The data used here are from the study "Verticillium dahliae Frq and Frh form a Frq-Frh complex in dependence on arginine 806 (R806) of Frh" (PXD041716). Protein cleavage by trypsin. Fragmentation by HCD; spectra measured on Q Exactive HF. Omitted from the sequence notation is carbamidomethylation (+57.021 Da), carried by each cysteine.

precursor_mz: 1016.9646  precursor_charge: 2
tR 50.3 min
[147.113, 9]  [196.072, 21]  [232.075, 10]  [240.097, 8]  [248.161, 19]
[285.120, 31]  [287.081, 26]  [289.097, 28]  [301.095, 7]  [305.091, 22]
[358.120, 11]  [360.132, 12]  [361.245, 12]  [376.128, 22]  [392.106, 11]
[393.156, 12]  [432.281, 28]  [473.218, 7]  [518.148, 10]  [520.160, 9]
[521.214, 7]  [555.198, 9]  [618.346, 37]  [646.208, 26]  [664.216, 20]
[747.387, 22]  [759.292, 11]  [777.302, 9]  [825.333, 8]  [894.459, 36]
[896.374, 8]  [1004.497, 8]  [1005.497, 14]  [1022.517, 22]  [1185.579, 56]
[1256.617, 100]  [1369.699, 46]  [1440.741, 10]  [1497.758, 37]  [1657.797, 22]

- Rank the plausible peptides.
  GSCACGAIAYQFEGEALTK (99%)

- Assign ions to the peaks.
  1256.617: y11, 1185.579: y10, 1369.699: y12, 618.346: y6, 1497.758: y14, 894.459: y8, 289.097: int ACG, 432.281: y4, 287.081: b3-H2O, 646.208: b7-H2O, 1022.517: y9, 1657.797: y15, 747.387: y7, 305.091: b3, 376.128: b4, 664.216: b7, 248.161: y2, 1005.497: y9-NH3, 360.132: int ACGA, 361.245: y3, 759.292: b8-H2O, 392.106: int CAC, 358.120: b4-H2O, 1440.741: y13, 232.075: int CA, 518.148: b5-H2O, 147.113: y1, 777.302: b8, 1004.497: y9-H2O

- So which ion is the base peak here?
  The peak at m/z 1256.617 is y11: the last 11 residues (AYQFEGEALTK), charge 1+.

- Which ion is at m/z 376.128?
  m/z: 376.128 | Ion: b4 | Description: the first 4 residues (GSCA), charge 1+